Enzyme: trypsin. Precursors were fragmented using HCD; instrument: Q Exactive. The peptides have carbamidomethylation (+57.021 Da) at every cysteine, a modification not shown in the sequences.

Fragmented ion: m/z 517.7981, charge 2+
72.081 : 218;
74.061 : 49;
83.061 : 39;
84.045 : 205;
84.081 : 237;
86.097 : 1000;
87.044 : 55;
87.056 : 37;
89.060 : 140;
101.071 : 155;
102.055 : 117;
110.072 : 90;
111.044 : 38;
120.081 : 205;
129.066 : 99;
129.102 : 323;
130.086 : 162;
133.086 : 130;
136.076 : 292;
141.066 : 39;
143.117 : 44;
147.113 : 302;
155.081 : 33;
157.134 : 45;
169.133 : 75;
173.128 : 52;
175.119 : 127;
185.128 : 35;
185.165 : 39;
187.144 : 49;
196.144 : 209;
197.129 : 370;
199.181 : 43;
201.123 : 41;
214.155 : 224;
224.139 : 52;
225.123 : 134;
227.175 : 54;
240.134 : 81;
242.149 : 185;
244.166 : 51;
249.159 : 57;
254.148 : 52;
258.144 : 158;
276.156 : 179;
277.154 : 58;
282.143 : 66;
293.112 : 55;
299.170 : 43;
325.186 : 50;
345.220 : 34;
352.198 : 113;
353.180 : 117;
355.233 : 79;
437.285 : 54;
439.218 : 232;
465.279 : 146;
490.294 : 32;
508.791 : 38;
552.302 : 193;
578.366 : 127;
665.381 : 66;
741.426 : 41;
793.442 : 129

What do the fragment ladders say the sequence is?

The 2+ precursor ion, m/z 517.7981, has neutral mass 1033.582 Da.

y fragments, read from the C-terminus, starting with one water and one proton (19.018):
y1 147.113: +128.095 = K
y2 276.156: +129.043 = E
y3 439.218: +163.062 = Y
y4 552.302: +113.084 = L/I
y5 665.381: +113.079 = L/I
y(n) 793.442: +128.061 = a gap that fits Q, or A + G (order open)
From the last y ion to the whole peptide (MH+): 241.15 = a gap that fits L/I + Q (order open)

The b-ion series, read from the N-terminus, with a start of 1.007 (one proton):
b2 242.149: +241.142 = a gap that fits L/I + Q (order open)
b3 299.170: +57.021 = G

b 299.170 plus y 665.381 differs from the neutral mass plus two protons by 71.05 = A

These singly charged ions give only part of the sequence: [gap 241.142]GALLYEK. Leu and Ile weigh the same, so both are written L.

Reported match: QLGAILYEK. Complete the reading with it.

241.142 = QL (calculated 241.143)
Calculated mass 1033.581 Da; observed 1033.582 Da.

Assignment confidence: 99%
Peak assignments: 84.045: imm(E-H2O), 84.081: imm(K-NH3), 86.097: imm(L/I), 101.071: a1, 102.055: imm(E), 129.066: int(GA), 129.102: y1-H2O, 130.086: y1-NH3, 136.076: imm(Y), 147.113: y1, 157.134: int(AI-CO), 185.128: int(AI), 199.181: int(IL-CO), 214.155: a2, 224.139: b2-H2O, 225.123: b2-NH3, 227.175: int(IL), 242.149: b2, 249.159: int(LY-CO), 258.144: y2-H2O, 276.156: y2, 277.154: int(LY), 282.143: b3-NH3, 293.112: int(YE), 299.170: b3, 352.198: b4-H2O, 353.180: b4-NH3, 355.233: int(LGAI), 439.218: y3, 465.279: b5-H2O, 508.791: precursor-H2O++, 552.302: y4, 578.366: b6-H2O, 665.381: y5, 741.426: b7-H2O, 793.442: y7